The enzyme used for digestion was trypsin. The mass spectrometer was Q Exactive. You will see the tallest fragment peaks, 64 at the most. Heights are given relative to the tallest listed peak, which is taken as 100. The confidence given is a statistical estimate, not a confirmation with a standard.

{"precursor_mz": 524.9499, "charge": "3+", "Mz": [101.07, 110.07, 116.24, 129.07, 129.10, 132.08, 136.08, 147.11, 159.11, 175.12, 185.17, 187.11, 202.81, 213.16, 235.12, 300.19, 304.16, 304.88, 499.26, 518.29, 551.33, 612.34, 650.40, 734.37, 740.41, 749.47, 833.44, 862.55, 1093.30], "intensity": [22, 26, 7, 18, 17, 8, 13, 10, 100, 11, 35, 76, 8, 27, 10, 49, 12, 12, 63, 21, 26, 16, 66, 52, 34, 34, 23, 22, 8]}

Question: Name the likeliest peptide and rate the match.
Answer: {"RVQDLQVSETIER": "very high"}

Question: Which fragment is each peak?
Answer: 101.07 -> imm Q | 175.12 -> y1 | 304.16 -> y2 | 499.26 -> b4 | 518.29 -> y4 | 612.34 -> b5 | 734.37 -> y6 | 740.41 -> b6 | 833.44 -> y7

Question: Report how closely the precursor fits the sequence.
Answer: The computed m/z is 524.9495; the error is therefore +0.7 ppm.

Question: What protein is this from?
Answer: 2-C-methyl-D-erythritol 4-phosphate cytidylyltransferase (ispD, Q06755), residues 140 to 152.

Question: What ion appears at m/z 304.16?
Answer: The ion at m/z 304.16 is y2, corresponding to the last 2 residues (ER), charge 1+.